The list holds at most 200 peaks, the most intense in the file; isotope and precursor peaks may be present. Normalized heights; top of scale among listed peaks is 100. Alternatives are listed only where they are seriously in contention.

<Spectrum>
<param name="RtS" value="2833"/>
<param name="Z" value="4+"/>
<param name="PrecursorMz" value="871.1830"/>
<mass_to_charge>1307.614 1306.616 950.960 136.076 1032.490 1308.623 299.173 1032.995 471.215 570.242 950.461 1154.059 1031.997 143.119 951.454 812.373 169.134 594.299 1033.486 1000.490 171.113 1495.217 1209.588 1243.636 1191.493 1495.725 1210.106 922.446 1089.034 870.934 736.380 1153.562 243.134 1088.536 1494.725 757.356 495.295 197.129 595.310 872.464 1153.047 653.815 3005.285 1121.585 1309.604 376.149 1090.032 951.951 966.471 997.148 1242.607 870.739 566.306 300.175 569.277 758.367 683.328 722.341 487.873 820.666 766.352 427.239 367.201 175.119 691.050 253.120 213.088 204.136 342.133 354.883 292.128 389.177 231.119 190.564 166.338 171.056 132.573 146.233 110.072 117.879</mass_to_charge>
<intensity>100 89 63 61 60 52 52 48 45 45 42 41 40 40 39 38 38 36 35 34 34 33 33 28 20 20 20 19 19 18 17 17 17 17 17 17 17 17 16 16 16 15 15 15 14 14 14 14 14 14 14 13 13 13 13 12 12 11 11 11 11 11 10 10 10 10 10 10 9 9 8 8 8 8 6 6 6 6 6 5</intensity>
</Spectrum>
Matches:
1. GLQPVPDEEVIELYGGTQHIPLYQM(+15.99)SGFYGK - 0.90
PTMs: oxidation on M25
Elemental formula: C159H237N37O49S
Precursor error: +3.4 ppm
Bond coverage: 10 of 30
Organism: Homo sapiens
Measured neutral mass: 3480.703 Da
Residues the ladder does not order: G1-L2, P4-V5, P6-V10, E12-Y14, G15-H19, P21-F28, G30-K31
Peak annotations:
- 110.072: imm H
- 136.076: imm Y
- 143.119: a2
- 171.113: b2
- 204.136: y2
- 292.128: int SGF
- 299.173: b3
- 300.175: b3 M+1
- 342.133: int PDE
- 367.201: y3
- 495.295: b5
- 570.242: int PDEEV
- 653.815: y11^2
- 683.328: int PDEEVI
- 950.461: y17^2
- 950.960: y17^2 M+1
- 951.454: y17^2 M+2
- 951.951: y17^2 M+3
- 1031.997: b19^2
- 1032.490: b19^2 M+1
- 1032.995: b19^2 M+2
- 1088.536: b20^2
- 1089.034: b20^2 M+1
- 1153.047: y20^2
- 1209.588: y21^2
- 1306.616: y11
- 1307.614: y11 M+1
- 1308.623: y11 M+2

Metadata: The specimen is from Homo sapiens. The digest was prepared with trypsin. The spectra were recorded with HCD fragmentation.